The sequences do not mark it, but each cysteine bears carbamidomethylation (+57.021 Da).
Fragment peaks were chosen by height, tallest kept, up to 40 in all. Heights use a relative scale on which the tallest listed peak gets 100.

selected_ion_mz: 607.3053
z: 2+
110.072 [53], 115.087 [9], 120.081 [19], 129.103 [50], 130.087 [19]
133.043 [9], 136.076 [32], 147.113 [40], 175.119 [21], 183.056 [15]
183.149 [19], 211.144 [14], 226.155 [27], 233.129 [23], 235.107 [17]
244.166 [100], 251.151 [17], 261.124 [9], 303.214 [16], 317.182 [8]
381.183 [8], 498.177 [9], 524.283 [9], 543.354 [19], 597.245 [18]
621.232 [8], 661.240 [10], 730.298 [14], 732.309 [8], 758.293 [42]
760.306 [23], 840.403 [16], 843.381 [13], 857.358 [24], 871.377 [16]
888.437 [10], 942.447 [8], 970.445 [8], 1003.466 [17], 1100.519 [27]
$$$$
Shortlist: {"LPYCEAHVPK": "very strong, 99%"}
Modifications: only the fixed ones
Monoisotopic mass: 1212.5961 Da
Mass error: -0.1 ppm
Explained intensity: 68%
Cleavages seen: 6 of 9
Precursor neutral mass: 1212.596 Da
Order taken from the database: C4-H7
Assignments: 244.166 = y2 | 110.072 = Imm-H | 129.103 = y1-H2O | 758.293 = internal PYCEAH | 147.113 = y1 | 136.076 = Imm-Y | 226.155 = y2-H2O | 1100.519 = y9 | 233.129 = internal PY-CO | 183.149 = a2 | 130.087 = y1-NH3 | 1003.466 = y8 | 840.403 = y7 | 871.377 = b7 | 211.144 = b2 | 843.381 = a7 | 133.043 = Imm-C(cam) | 498.177 = internal CEAH | 261.124 = internal PY | 621.232 = internal PYCEA | 970.445 = b8 | 942.447 = a8

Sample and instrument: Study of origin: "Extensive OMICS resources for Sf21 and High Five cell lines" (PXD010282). Species listed for the study: Spodoptera frugiperda and Trichoplusia ni. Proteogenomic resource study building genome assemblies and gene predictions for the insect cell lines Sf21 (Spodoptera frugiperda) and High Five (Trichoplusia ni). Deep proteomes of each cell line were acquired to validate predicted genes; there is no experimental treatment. Recorded for this sample: strain: Sf21; material: cells; extract: tryptic peptides, high pH reversed-phase prefractionated; method: MaxQuant Andromeda peak list, HCD FTMS. Protein cleavage by trypsin. Charge deconvolution was applied to those fragments whose charge was readable.